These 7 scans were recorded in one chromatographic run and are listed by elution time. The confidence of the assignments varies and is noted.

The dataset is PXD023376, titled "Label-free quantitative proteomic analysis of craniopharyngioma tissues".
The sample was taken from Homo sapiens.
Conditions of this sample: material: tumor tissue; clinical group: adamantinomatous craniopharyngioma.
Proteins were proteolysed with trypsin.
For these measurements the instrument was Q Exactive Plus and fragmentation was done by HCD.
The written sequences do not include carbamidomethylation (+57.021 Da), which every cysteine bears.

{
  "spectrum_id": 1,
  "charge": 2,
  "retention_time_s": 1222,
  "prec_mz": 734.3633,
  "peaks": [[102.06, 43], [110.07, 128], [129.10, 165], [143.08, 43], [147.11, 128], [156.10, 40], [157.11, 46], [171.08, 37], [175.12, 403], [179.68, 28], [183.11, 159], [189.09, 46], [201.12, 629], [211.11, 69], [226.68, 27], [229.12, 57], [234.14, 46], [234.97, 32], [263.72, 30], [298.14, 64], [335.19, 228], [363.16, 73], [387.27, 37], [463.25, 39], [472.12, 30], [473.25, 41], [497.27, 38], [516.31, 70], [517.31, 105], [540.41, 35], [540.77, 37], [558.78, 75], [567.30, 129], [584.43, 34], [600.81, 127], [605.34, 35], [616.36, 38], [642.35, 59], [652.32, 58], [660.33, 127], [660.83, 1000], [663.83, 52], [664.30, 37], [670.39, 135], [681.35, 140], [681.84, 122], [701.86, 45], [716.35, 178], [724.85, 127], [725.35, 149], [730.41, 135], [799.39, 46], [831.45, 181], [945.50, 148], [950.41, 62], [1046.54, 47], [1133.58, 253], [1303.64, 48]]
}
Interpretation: unidentified

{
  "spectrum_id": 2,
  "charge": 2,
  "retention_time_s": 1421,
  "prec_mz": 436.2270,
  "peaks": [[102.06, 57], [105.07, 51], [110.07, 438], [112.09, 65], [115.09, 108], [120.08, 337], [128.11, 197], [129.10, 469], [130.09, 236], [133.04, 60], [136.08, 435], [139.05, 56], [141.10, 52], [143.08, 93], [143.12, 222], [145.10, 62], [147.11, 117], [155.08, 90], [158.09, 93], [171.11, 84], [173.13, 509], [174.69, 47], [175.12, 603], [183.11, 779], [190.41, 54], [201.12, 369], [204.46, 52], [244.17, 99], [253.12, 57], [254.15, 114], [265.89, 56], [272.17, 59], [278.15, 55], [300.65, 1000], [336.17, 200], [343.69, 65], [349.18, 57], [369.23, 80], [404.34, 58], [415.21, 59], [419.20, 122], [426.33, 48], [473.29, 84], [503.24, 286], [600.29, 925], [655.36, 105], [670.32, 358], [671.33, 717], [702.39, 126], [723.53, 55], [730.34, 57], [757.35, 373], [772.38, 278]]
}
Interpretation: no confident match

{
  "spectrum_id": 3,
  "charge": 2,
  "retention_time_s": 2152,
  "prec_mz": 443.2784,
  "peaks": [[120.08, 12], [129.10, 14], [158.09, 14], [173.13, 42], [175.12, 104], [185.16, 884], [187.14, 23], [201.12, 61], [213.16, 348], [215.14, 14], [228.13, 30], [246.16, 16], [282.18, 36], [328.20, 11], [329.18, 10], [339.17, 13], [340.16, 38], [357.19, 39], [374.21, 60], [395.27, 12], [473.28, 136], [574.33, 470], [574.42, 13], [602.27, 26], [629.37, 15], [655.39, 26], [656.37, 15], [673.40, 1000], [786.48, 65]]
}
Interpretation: no reliable match

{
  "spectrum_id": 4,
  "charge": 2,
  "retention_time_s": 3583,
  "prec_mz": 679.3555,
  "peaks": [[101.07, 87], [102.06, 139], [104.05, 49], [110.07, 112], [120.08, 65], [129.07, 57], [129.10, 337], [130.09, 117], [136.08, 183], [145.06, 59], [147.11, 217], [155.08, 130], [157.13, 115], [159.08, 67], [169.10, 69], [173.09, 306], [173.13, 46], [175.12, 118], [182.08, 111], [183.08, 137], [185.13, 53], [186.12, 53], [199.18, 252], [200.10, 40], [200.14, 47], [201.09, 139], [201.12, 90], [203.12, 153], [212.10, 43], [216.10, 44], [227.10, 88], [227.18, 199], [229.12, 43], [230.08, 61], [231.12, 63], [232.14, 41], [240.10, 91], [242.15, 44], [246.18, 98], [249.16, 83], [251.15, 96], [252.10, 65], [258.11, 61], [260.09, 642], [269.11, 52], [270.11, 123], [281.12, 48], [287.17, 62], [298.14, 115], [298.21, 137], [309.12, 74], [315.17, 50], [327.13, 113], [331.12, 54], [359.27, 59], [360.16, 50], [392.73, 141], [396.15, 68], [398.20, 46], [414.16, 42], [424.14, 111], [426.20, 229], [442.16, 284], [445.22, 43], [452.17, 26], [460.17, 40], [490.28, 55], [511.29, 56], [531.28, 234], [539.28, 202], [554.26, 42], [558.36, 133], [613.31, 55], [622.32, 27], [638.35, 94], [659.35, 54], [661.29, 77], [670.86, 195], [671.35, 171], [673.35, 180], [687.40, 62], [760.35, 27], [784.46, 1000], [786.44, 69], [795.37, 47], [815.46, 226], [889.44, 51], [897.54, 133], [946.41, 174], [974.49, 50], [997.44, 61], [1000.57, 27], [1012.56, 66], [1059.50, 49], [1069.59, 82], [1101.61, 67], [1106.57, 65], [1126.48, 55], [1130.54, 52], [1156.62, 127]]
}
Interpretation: unknown

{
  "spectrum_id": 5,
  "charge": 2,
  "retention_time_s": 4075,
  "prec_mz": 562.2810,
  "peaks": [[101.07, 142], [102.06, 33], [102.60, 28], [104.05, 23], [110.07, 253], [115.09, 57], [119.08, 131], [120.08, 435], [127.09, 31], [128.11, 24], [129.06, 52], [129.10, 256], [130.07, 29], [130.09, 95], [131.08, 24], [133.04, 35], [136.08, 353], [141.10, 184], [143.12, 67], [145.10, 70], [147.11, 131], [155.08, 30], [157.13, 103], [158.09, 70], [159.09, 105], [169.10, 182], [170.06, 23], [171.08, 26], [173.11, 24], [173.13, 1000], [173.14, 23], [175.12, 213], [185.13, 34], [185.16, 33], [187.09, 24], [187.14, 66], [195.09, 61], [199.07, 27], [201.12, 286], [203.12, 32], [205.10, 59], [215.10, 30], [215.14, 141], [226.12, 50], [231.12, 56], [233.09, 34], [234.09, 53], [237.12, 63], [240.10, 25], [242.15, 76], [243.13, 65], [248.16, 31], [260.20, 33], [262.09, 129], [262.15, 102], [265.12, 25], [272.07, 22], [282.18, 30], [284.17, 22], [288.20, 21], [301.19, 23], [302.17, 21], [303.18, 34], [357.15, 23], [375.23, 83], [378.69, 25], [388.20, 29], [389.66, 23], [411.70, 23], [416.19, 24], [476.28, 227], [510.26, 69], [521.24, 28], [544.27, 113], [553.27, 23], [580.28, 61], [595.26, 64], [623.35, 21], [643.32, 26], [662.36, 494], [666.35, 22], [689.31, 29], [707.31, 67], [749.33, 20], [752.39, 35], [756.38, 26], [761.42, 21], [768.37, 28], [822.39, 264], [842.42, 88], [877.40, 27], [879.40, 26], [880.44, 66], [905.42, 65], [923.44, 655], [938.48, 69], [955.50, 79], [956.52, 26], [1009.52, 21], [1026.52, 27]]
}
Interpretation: SITCWTLSR - 0.98
Chemical formula: C48H78N14O15S; Monoisotopic mass: 1122.5492 Da; Protein match: Transportin-1 (TNPO1, Q92973); Order not shown by the fragments: S1-I2
Peak assignments: a2 at 173.13, y7 at 923.44, y5 at 662.36, b2 at 201.12, y6 at 822.39, y4 at 476.28, y1 at 175.12, int. IT at 215.14, int. TC at 262.09, imm W at 159.09, y2 at 262.15, y3 at 375.23, y1-NH3 at 158.09, int. IT-CO at 187.14, y7-H2O at 905.42, int. TC-CO at 234.09, imm C(cam) at 133.04, y6++ at 411.70, precursor-H2O++ at 553.27, b3 at 302.17, b6 at 749.33

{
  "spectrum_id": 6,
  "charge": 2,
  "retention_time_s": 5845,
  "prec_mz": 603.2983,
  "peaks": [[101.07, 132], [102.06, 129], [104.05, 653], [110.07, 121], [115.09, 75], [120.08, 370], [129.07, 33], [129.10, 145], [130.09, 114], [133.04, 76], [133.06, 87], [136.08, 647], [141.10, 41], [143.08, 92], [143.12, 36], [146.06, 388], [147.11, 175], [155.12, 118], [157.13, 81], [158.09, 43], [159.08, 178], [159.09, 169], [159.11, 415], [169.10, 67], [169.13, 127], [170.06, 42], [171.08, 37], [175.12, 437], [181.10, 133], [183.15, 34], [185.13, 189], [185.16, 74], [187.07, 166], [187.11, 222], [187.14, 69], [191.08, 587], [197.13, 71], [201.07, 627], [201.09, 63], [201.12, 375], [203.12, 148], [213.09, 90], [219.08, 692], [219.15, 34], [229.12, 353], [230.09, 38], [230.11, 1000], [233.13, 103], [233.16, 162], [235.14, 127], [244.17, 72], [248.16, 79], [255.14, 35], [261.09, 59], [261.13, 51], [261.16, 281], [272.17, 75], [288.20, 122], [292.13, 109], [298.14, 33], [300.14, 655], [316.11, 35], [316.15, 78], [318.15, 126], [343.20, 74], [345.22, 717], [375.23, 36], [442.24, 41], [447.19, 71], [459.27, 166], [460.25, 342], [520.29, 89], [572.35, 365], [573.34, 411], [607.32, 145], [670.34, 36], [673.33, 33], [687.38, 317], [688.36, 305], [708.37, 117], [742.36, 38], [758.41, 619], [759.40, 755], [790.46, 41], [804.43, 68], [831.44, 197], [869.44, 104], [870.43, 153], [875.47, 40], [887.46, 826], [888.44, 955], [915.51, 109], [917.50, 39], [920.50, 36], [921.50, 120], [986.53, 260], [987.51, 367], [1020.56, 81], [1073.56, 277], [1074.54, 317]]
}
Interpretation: no confident match

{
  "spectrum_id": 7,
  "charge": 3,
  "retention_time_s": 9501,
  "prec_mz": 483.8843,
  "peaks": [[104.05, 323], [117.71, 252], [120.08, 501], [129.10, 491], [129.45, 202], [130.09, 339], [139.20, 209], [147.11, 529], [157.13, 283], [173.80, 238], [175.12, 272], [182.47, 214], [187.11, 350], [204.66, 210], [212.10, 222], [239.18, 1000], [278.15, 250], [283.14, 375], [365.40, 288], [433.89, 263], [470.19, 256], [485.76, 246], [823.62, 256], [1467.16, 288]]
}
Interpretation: no peptide assigned